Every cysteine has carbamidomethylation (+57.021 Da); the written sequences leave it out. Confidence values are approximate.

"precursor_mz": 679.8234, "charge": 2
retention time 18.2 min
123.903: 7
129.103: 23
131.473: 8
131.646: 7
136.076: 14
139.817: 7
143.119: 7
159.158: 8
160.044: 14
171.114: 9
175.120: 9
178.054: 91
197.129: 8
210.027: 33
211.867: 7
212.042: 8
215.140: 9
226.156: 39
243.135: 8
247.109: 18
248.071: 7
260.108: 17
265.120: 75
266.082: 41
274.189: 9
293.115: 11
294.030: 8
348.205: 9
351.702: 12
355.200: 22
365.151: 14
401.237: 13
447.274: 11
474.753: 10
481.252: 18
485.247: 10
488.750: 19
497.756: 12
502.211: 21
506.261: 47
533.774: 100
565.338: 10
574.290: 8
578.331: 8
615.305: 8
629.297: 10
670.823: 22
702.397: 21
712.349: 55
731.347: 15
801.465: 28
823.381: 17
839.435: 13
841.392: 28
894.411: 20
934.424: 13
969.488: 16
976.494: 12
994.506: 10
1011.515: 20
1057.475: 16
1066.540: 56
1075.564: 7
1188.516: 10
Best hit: EYPKEPLHVCS
ID confidence: 0.99
Next best: none close
Formula: C60H91N15O19S; Monoisotopic mass: 1357.6336 Da; Matched intensity: 57%; Bonds covered: 8 of 10; Neutral mass: 1357.632 Da; Residues whose order the peaks leave open: P6-L7, C10-S11
Assigned peaks: {"533.774": "y9(2+)", "265.120": "a2", "1066.540": "y9", "712.349": "y6", "266.082": "y2", "226.156": "PK internal", "841.392": "y7", "670.823": "precursor-18(2+)", "355.200": "PKE internal", "502.211": "y4", "702.397": "PKEPLH internal", "488.750": "b8-18(2+)", "260.108": "VC internal", "823.381": "y7-18", "969.488": "y8", "136.076": "imm Y", "365.151": "y3", "839.435": "b7-18", "976.494": "b8-18", "497.756": "b8(2+)", "293.115": "b2", "447.274": "PLHV internal", "565.338": "PKEPL internal", "629.297": "b5-18", "994.506": "b8", "485.247": "y8(2+)", "348.205": "PLH internal", "615.305": "y10(2+)", "1075.564": "b9-18", "248.071": "y2-18"}

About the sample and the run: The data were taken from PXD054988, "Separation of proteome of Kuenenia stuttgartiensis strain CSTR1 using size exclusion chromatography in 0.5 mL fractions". In terms of species, the sample is from Candidatus Kuenenia stuttgartensis. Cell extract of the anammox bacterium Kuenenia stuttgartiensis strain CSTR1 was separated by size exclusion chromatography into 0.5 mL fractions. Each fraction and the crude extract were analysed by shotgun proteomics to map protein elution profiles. Recorded for this sample: run type: fraction series; strain: CSTR1; material: cell extract; extract: size exclusion fraction F17 (0.5 mL); fraction: F17. The protein sample was treated with trypsin for digestion. Setup: Orbitrap Fusion, HCD.